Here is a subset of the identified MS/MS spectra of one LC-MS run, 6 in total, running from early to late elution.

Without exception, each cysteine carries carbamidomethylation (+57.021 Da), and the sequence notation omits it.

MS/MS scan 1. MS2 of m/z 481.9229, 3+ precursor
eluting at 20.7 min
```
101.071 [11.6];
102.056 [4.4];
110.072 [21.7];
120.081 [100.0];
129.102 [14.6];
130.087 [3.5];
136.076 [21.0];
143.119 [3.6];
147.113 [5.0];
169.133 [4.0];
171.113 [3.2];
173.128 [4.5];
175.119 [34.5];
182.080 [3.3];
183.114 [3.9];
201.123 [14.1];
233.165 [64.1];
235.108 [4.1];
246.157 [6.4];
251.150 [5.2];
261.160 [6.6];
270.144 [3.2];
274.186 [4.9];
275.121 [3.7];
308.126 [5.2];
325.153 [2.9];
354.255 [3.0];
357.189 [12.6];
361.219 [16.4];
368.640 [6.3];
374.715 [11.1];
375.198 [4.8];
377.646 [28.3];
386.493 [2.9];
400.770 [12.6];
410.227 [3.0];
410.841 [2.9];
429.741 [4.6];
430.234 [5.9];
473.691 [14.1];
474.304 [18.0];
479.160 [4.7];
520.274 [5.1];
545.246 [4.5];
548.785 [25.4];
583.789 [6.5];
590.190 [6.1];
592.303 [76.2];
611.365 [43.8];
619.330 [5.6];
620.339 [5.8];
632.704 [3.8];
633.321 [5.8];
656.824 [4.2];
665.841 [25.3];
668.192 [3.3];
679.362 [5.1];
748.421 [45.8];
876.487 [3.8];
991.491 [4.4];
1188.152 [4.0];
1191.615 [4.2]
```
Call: LFSGYQHHLSVR (firm)
Error: +3.5 ppm
Matched intensity: 74%
Bond coverage: 11 of 11
Protein's organism: Homo sapiens
Order not fixed by the main ion series: none
Peaks accounted for:
```
101.071 [11.6] Imm-Q;
102.056 [4.4] ?;
110.072 [21.7] Imm-H;
120.081 [100.0] Imm-F;
129.102 [14.6] ?;
130.087 [3.5] ?;
136.076 [21.0] Imm-Y;
143.119 [3.6] ?;
147.113 [5.0] ?;
169.133 [4.0] ?;
171.113 [3.2] ?;
173.128 [4.5] int(LS-CO);
175.119 [34.5] y(1);
182.080 [3.3] ?;
183.114 [3.9] int(LS-H2O);
201.123 [14.1] int(LS);
233.165 [64.1] a(2);
235.108 [4.1] int(FS);
246.157 [6.4] ?;
251.150 [5.2] int(HL);
261.160 [6.6] b(2);
270.144 [3.2] ?;
274.186 [4.9] y(2);
275.121 [3.7] ?;
308.126 [5.2] int(SGY);
325.153 [2.9] ?;
354.255 [3.0] ?;
357.189 [12.6] ?;
361.219 [16.4] y(3);
368.640 [6.3] ?;
374.715 [11.1] y(6)^2;
375.198 [4.8] ?;
377.646 [28.3] ?;
386.493 [2.9] ?;
400.770 [12.6] ?;
410.227 [3.0] ?;
410.841 [2.9] ?;
429.741 [4.6] y(7)-H2O^2;
430.234 [5.9] y(7)-NH3^2;
473.691 [14.1] ?;
474.304 [18.0] y(4);
479.160 [4.7] ?;
520.274 [5.1] y(8)^2;
545.246 [4.5] ?;
548.785 [25.4] y(9)^2;
583.789 [6.5] y(10)-NH3^2;
590.190 [6.1] ?;
592.303 [76.2] y(10)^2;
611.365 [43.8] y(5);
619.330 [5.6] ?;
620.339 [5.8] ?;
632.704 [3.8] ?;
633.321 [5.8] ?;
656.824 [4.2] y(11)-H2O^2;
665.841 [25.3] y(11)^2;
668.192 [3.3] ?;
679.362 [5.1] ?;
748.421 [45.8] y(6);
876.487 [3.8] y(7);
991.491 [4.4] ?;
1188.152 [4.0] ?;
1191.615 [4.2] ?
```

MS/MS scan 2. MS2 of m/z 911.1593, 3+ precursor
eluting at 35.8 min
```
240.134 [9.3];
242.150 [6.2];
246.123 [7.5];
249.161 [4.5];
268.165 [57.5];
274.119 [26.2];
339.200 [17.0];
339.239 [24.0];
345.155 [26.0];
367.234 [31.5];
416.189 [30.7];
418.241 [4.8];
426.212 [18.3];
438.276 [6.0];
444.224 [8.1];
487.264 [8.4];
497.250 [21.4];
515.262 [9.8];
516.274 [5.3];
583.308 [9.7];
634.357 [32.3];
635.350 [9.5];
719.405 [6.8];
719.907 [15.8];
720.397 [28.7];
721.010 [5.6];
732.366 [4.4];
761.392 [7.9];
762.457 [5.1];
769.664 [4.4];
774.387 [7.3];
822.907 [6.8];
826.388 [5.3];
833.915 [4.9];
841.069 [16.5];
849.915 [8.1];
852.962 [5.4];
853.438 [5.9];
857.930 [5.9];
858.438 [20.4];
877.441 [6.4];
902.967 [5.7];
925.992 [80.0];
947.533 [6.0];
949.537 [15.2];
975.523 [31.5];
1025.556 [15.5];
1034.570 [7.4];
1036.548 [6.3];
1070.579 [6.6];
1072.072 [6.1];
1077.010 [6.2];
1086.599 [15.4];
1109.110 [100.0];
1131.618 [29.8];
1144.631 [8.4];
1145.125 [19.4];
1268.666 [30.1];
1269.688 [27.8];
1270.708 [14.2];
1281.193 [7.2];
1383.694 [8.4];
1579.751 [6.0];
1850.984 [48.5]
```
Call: AVSWAPAVVPGSLIDHPSGQKPNYIK (good)
Error: +2.5 ppm
Matched intensity: 62%
Bond coverage: 12 of 25
Protein's organism: Homo sapiens
Order not fixed by the main ion series: A1-V2, S3-W4, P6-V8, P10-I14, G19-Q20, P22-K26
Peaks accounted for:
```
240.134 [9.3] b(3)-H2O;
242.150 [6.2] ?;
246.123 [7.5] int(SW-CO);
249.161 [4.5] ?;
268.165 [57.5] int(PAV);
274.119 [26.2] int(SW);
339.200 [17.0] ?;
339.239 [24.0] ?;
345.155 [26.0] int(SWA);
367.234 [31.5] int(PAVV);
416.189 [30.7] ?;
418.241 [4.8] ?;
426.212 [18.3] b(4)-H2O;
438.276 [6.0] ?;
444.224 [8.1] b(4);
487.264 [8.4] a(5);
497.250 [21.4] b(5)-H2O;
515.262 [9.8] b(5);
516.274 [5.3] ?;
583.308 [9.7] int(PGSLID);
634.357 [32.3] y(5);
635.350 [9.5] ?;
719.405 [6.8] ?;
719.907 [15.8] ?;
720.397 [28.7] ?;
721.010 [5.6] ?;
732.366 [4.4] ?;
761.392 [7.9] ?;
762.457 [5.1] y(6);
769.664 [4.4] ?;
774.387 [7.3] ?;
822.907 [6.8] ?;
826.388 [5.3] ?;
833.915 [4.9] ?;
841.069 [16.5] ?;
849.915 [8.1] ?;
852.962 [5.4] ?;
853.438 [5.9] ?;
857.930 [5.9] ?;
858.438 [20.4] ?;
877.441 [6.4] ?;
902.967 [5.7] ?;
925.992 [80.0] y(17)^2;
947.533 [6.0] y(8);
949.537 [15.2] ?;
975.523 [31.5] y(18)^2;
1025.556 [15.5] ?;
1034.570 [7.4] y(9);
1036.548 [6.3] ?;
1070.579 [6.6] ?;
1072.072 [6.1] ?;
1077.010 [6.2] ?;
1086.599 [15.4] ?;
1109.110 [100.0] y(21)^2;
1131.618 [29.8] y(10);
1144.631 [8.4] y(22)^2;
1145.125 [19.4] y(22)^2+i;
1268.666 [30.1] y(11);
1269.688 [27.8] ?;
1270.708 [14.2] ?;
1281.193 [7.2] y(24)^2;
1383.694 [8.4] y(12);
1579.751 [6.0] ?;
1850.984 [48.5] y(17)
```

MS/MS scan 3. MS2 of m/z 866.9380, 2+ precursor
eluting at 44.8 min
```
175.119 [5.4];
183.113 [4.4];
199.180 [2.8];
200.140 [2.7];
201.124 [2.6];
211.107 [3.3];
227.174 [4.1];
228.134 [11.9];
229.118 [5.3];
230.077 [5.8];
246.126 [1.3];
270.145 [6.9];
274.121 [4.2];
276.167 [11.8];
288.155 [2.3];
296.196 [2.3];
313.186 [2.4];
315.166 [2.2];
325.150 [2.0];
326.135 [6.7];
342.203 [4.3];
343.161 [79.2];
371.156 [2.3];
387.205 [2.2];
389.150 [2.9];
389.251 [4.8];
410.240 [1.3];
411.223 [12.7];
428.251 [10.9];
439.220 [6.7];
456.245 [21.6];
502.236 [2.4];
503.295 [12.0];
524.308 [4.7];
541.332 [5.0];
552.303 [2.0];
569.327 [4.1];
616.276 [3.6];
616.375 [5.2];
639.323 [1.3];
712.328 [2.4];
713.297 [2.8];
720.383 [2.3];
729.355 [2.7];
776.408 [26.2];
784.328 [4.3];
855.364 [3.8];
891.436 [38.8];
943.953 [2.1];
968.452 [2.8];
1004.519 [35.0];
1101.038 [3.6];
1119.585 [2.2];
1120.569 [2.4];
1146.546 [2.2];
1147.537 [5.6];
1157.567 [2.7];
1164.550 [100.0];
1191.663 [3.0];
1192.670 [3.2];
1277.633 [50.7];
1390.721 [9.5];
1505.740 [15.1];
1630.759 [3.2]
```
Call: LNDLLCLDCLNITR (firm)
Error: -1.9 ppm
Matched intensity: 86%
Bond coverage: 12 of 13
Protein's organism: Homo sapiens
Order not fixed by the main ion series: L1-N2
Peaks accounted for:
```
175.119 [5.4] y(1);
183.113 [4.4] ?;
199.180 [2.8] int(LL-CO);
200.140 [2.7] a(2);
201.124 [2.6] int(DL-CO);
211.107 [3.3] b(2)-NH3;
227.174 [4.1] int(LL);
228.134 [11.9] b(2);
229.118 [5.3] int(DL);
230.077 [5.8] int(ND);
246.126 [1.3] int(LC-CO);
270.145 [6.9] ?;
274.121 [4.2] int(LC);
276.167 [11.8] y(2);
288.155 [2.3] ?;
296.196 [2.3] ?;
313.186 [2.4] ?;
315.166 [2.2] a(3);
325.150 [2.0] b(3)-H2O;
326.135 [6.7] b(3)-NH3;
342.203 [4.3] int(DLL);
343.161 [79.2] b(3);
371.156 [2.3] ?;
387.205 [2.2] int(LLC);
389.150 [2.9] int(CLD);
389.251 [4.8] y(3);
410.240 [1.3] ?;
411.223 [12.7] ?;
428.251 [10.9] a(4);
439.220 [6.7] b(4)-NH3;
456.245 [21.6] b(4);
502.236 [2.4] int(DLLC);
503.295 [12.0] y(4);
524.308 [4.7] ?;
541.332 [5.0] a(5);
552.303 [2.0] b(5)-NH3;
569.327 [4.1] b(5);
616.276 [3.6] ?;
616.375 [5.2] y(5);
639.323 [1.3] y(10)^2;
712.328 [2.4] b(6)-NH3;
713.297 [2.8] ?;
720.383 [2.3] ?;
729.355 [2.7] b(6);
776.408 [26.2] y(6);
784.328 [4.3] ?;
855.364 [3.8] ?;
891.436 [38.8] y(7);
943.953 [2.1] ?;
968.452 [2.8] ?;
1004.519 [35.0] y(8);
1101.038 [3.6] ?;
1119.585 [2.2] ?;
1120.569 [2.4] ?;
1146.546 [2.2] y(9)-H2O;
1147.537 [5.6] ?;
1157.567 [2.7] ?;
1164.550 [100.0] y(9);
1191.663 [3.0] ?;
1192.670 [3.2] ?;
1277.633 [50.7] y(10);
1390.721 [9.5] y(11);
1505.740 [15.1] y(12);
1630.759 [3.2] ?
```

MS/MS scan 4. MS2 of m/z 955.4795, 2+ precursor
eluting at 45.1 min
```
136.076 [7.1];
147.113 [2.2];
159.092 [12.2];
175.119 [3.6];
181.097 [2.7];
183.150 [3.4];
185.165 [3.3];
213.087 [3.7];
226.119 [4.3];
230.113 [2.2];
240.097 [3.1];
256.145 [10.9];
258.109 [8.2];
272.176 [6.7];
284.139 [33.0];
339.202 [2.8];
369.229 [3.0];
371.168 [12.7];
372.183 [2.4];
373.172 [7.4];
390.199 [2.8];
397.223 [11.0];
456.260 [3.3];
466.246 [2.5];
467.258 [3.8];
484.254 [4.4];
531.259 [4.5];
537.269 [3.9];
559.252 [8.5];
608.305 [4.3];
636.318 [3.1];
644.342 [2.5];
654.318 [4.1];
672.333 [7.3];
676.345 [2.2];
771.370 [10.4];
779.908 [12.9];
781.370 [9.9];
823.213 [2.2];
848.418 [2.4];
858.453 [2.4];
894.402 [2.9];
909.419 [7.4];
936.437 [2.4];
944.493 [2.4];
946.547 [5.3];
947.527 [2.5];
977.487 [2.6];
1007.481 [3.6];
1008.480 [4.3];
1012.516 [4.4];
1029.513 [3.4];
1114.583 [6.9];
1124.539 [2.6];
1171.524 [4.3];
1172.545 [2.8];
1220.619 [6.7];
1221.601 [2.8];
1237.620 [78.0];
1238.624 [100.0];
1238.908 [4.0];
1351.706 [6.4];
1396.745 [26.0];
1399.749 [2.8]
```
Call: STSPWIPQLQYAFQDK selected as M+1 (good)
Matched intensity: 55%
Bond coverage: 9 of 15
Protein's organism: Homo sapiens
Order not fixed by the main ion series: S1-P4, P7-Q8, L9-Q10, Q14-D15
Peaks accounted for:
```
136.076 [7.1] Imm-Y;
147.113 [2.2] y(1);
159.092 [12.2] Imm-W;
175.119 [3.6] ?;
181.097 [2.7] ?;
183.150 [3.4] ?;
185.165 [3.3] ?;
213.087 [3.7] ?;
226.119 [4.3] ?;
230.113 [2.2] ?;
240.097 [3.1] ?;
256.145 [10.9] ?;
258.109 [8.2] b(3)-H2O;
272.176 [6.7] ?;
284.139 [33.0] ?;
339.202 [2.8] int(IPQ);
369.229 [3.0] ?;
371.168 [12.7] ?;
372.183 [2.4] y(3)-H2O;
373.172 [7.4] b(4);
390.199 [2.8] y(3);
397.223 [11.0] int(PWI);
456.260 [3.3] ?;
466.246 [2.5] ?;
467.258 [3.8] ?;
484.254 [4.4] int(SPWI);
531.259 [4.5] a(5);
537.269 [3.9] y(4);
559.252 [8.5] b(5);
608.305 [4.3] y(5);
636.318 [3.1] ?;
644.342 [2.5] a(6);
654.318 [4.1] b(6)-H2O;
672.333 [7.3] b(6);
676.345 [2.2] ?;
771.370 [10.4] y(6);
779.908 [12.9] ?;
781.370 [9.9] ?;
823.213 [2.2] ?;
848.418 [2.4] ?;
858.453 [2.4] ?;
894.402 [2.9] ?;
909.419 [7.4] ?;
936.437 [2.4] ?;
944.493 [2.4] ?;
946.547 [5.3] ?;
947.527 [2.5] ?;
977.487 [2.6] ?;
1007.481 [3.6] ?;
1008.480 [4.3] ?;
1012.516 [4.4] y(8);
1029.513 [3.4] ?;
1114.583 [6.9] ?;
1124.539 [2.6] ?;
1171.524 [4.3] ?;
1172.545 [2.8] ?;
1220.619 [6.7] ?;
1221.601 [2.8] ?;
1237.620 [78.0] y(10);
1238.624 [100.0] y(10)+i;
1238.908 [4.0] ?;
1351.706 [6.4] ?;
1396.745 [26.0] ?;
1399.749 [2.8] ?
```

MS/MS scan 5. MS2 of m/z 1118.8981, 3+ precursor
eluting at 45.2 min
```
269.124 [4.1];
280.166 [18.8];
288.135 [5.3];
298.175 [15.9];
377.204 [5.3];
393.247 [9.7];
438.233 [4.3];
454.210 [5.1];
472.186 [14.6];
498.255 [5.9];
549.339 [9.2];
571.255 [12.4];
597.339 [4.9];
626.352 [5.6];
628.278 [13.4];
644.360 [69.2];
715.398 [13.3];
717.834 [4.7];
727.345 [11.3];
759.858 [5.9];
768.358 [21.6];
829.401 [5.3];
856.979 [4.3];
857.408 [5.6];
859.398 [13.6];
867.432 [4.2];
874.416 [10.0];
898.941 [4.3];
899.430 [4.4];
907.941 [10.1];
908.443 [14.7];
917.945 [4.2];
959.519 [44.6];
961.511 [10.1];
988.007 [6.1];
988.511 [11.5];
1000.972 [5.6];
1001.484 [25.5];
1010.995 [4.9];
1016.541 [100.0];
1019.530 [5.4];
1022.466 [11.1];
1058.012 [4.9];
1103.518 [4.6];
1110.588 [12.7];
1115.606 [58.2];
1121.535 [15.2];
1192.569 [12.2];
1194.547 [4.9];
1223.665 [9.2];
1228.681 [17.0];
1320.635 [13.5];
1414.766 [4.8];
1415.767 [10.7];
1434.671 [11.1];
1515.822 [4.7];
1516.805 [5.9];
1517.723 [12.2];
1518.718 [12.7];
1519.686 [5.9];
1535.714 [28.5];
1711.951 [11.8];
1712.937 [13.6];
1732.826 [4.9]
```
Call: (+42.01)-EALDHMVEYVAQNTPVTWLVGPFAPGITEK (good)
Error: +2.5 ppm
Matched intensity: 48%
Bond coverage: 10 of 29
Protein's organism: Homo sapiens
Order not fixed by the main ion series: E1-T14, P15-V16, P22-F23, P25-I27, T28-K30
Peaks accounted for:
```
269.124 [4.1] ?;
280.166 [18.8] int(TPV-H2O);
288.135 [5.3] int(TW);
298.175 [15.9] int(TPV);
377.204 [5.3] y(3);
393.247 [9.7] ?;
438.233 [4.3] ?;
454.210 [5.1] ?;
472.186 [14.6] ?;
498.255 [5.9] int(PGITE);
549.339 [9.2] ?;
571.255 [12.4] ?;
597.339 [4.9] int(PVTWL);
626.352 [5.6] y(6)-H2O;
628.278 [13.4] ?;
644.360 [69.2] y(6);
715.398 [13.3] y(7);
717.834 [4.7] ?;
727.345 [11.3] ?;
759.858 [5.9] ?;
768.358 [21.6] ?;
829.401 [5.3] ?;
856.979 [4.3] ?;
857.408 [5.6] ?;
859.398 [13.6] ?;
867.432 [4.2] ?;
874.416 [10.0] ?;
898.941 [4.3] ?;
899.430 [4.4] ?;
907.941 [10.1] ?;
908.443 [14.7] ?;
917.945 [4.2] ?;
959.519 [44.6] y(9);
961.511 [10.1] ?;
988.007 [6.1] ?;
988.511 [11.5] ?;
1000.972 [5.6] ?;
1001.484 [25.5] ?;
1010.995 [4.9] ?;
1016.541 [100.0] y(10);
1019.530 [5.4] y(19)-NH3^2;
1022.466 [11.1] ?;
1058.012 [4.9] ?;
1103.518 [4.6] ?;
1110.588 [12.7] ?;
1115.606 [58.2] y(11);
1121.535 [15.2] ?;
1192.569 [12.2] ?;
1194.547 [4.9] ?;
1223.665 [9.2] ?;
1228.681 [17.0] y(12);
1320.635 [13.5] b(23)^2;
1414.766 [4.8] y(13);
1415.767 [10.7] ?;
1434.671 [11.1] ?;
1515.822 [4.7] y(14);
1516.805 [5.9] ?;
1517.723 [12.2] ?;
1518.718 [12.7] ?;
1519.686 [5.9] ?;
1535.714 [28.5] ?;
1711.951 [11.8] y(16);
1712.937 [13.6] ?;
1732.826 [4.9] ?
```

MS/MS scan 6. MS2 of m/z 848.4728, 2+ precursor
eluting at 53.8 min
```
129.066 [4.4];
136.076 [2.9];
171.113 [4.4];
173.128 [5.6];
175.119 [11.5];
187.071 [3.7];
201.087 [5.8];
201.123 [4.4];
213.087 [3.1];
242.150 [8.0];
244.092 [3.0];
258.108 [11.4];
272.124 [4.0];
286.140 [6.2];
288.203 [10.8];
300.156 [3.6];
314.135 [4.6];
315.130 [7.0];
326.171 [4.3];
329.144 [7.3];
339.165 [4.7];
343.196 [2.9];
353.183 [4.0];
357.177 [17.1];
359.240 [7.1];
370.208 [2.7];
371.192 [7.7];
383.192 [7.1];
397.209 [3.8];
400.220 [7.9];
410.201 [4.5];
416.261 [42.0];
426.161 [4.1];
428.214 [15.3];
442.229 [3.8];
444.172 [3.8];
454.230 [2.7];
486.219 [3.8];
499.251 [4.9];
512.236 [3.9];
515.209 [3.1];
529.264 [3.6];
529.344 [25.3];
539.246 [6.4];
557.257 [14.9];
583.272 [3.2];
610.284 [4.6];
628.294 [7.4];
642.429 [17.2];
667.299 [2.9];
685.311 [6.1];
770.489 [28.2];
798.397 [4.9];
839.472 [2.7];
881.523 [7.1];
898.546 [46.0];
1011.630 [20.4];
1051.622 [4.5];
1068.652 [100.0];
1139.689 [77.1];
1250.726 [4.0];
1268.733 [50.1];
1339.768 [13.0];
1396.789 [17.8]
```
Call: ADLGAEAGLQQLLGALR (firm)
Error: -0.3 ppm
Matched intensity: 88%
Bond coverage: 15 of 16
Protein's organism: Homo sapiens
Order not fixed by the main ion series: A1-D2
Peaks accounted for:
```
129.066 [4.4] int(GA);
136.076 [2.9] ?;
171.113 [4.4] int(LG);
173.128 [5.6] ?;
175.119 [11.5] y(1);
187.071 [3.7] b(2);
201.087 [5.8] int(AE);
201.123 [4.4] ?;
213.087 [3.1] ?;
242.150 [8.0] int(LQ);
244.092 [3.0] ?;
258.108 [11.4] int(GAE);
272.124 [4.0] int(AEA);
286.140 [6.2] int(DLG);
288.203 [10.8] y(2);
300.156 [3.6] b(3);
314.135 [4.6] ?;
315.130 [7.0] ?;
326.171 [4.3] ?;
329.144 [7.3] int(GAEA);
339.165 [4.7] b(4)-H2O;
343.196 [2.9] ?;
353.183 [4.0] ?;
357.177 [17.1] b(4);
359.240 [7.1] y(3);
370.208 [2.7] int(LQQ);
371.192 [7.7] int(LGAE);
383.192 [7.1] ?;
397.209 [3.8] ?;
400.220 [7.9] a(5);
410.201 [4.5] b(5)-H2O;
416.261 [42.0] y(4);
426.161 [4.1] ?;
428.214 [15.3] b(5);
442.229 [3.8] ?;
444.172 [3.8] ?;
454.230 [2.7] ?;
486.219 [3.8] ?;
499.251 [4.9] ?;
512.236 [3.9] ?;
515.209 [3.1] ?;
529.264 [3.6] a(6);
529.344 [25.3] y(5);
539.246 [6.4] b(6)-H2O;
557.257 [14.9] b(6);
583.272 [3.2] ?;
610.284 [4.6] b(7)-H2O;
628.294 [7.4] b(7);
642.429 [17.2] y(6);
667.299 [2.9] b(8)-H2O;
685.311 [6.1] b(8);
770.489 [28.2] y(7);
798.397 [4.9] b(9);
839.472 [2.7] parent-H2O^2;
881.523 [7.1] y(8)-NH3;
898.546 [46.0] y(8);
1011.630 [20.4] y(9);
1051.622 [4.5] y(10)-NH3;
1068.652 [100.0] y(10);
1139.689 [77.1] y(11);
1250.726 [4.0] y(12)-H2O;
1268.733 [50.1] y(12);
1339.768 [13.0] y(13);
1396.789 [17.8] y(14)
```

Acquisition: Sample: Homo sapiens. Fragmentation = HCD.